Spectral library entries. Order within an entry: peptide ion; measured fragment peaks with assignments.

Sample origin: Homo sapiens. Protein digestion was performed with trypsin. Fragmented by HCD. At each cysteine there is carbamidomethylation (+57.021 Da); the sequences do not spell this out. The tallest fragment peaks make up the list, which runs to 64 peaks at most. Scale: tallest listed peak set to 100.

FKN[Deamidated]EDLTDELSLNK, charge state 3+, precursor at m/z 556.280
102.055; 33 <Imm-E>
110.054; 5
120.081; 100 <Imm-F>
129.103; 71 <y1-H2O>
130.050; 5
130.086; 11 <y1-NH3>
132.709; 4
136.076; 53
143.117; 6
147.113; 34 <y1>
159.077; 11
159.092; 18
170.782; 5
173.129; 6
185.165; 5
187.071; 20
187.145; 5
199.071; 5
200.140; 6
201.089; 5
201.123; 11
213.165; 5
217.082; 28
219.149; 25
226.120; 6
229.118; 6
244.166; 20
245.077; 21
249.160; 11
261.156; 28 <y2>
276.171; 11 <b2>
277.156; 6
301.286; 5
341.218; 11
360.104; 7 <int(N[Deamidated]ED)>
360.683; 9
361.188; 11
374.238; 6 <y3>
417.975; 5
428.287; 8
461.272; 50 <y4>
463.264; 6
473.185; 6 <int(N[Deamidated]EDL)>
541.371; 7
574.356; 30 <y5>
635.269; 22 <b5>
640.371; 8
703.403; 10 <y6>
705.401; 7
748.354; 20 <b6>
763.402; 8
818.426; 28 <y7>
834.446; 12
862.070; 6
866.422; 19
867.475; 23
898.469; 8
919.471; 9 <y8>
964.446; 7
How sure: confident, 99%